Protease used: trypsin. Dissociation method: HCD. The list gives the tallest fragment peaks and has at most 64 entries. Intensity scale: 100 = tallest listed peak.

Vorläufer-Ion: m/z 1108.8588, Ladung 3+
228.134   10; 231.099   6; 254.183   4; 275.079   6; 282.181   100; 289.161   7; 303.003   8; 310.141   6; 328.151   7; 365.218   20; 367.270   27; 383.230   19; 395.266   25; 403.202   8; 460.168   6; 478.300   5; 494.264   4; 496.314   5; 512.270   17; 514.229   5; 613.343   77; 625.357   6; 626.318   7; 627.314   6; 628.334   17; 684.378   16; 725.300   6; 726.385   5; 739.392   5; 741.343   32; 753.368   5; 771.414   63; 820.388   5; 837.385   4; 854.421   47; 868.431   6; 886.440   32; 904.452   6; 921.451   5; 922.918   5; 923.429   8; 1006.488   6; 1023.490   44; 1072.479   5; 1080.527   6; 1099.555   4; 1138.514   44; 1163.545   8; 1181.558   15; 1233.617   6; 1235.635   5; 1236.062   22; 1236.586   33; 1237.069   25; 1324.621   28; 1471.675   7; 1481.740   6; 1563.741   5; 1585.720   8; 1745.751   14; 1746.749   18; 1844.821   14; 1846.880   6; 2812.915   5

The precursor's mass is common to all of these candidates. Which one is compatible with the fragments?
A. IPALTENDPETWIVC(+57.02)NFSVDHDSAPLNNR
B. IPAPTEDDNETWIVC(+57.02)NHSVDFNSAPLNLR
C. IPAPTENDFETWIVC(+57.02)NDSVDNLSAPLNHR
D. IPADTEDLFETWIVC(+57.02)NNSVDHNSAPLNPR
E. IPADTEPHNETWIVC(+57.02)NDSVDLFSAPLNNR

Answer: A
In terms of matched b and y ions, the counts are 23 for A, 1 for B, 2 for C, 1 for D and 6 for E.

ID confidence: high, 99%
Annotation: b3 at 282.181; y5 at 613.343; y7 at 771.414; b8 at 854.421; y10 at 1138.514; y9 at 1023.490; y8 at 886.440; y12 at 1324.621; a4 at 367.270; b4 at 395.266; y21²⁺ at 1236.062; internal-PALT at 383.230; y15 13C at 1746.749; internal-PALTE at 512.270; y6 at 684.378; b11 at 1181.558; y16 at 1844.821; y15 at 1745.751; internal-LN at 228.134; y14 at 1585.720; b11-H2O at 1163.545; y3 at 403.202; internal-PET at 328.151; y13 at 1471.675; y2 at 289.161; internal-TE at 231.099; internal-PETWI at 627.314; internal-TEND at 460.168; b10 at 1080.527; b6 at 625.357; y9-NH3 at 1006.488; internal-PET-H2O at 310.141; y8-H2O at 868.431; internal-C(+57.02)N at 275.079; b5-H2O at 478.300; b5 at 496.314; internal-PETW at 514.229; b7 at 739.392; internal-PETWIV at 726.385; y16²⁺ at 922.918; a3 at 254.183; b8-NH3 at 837.385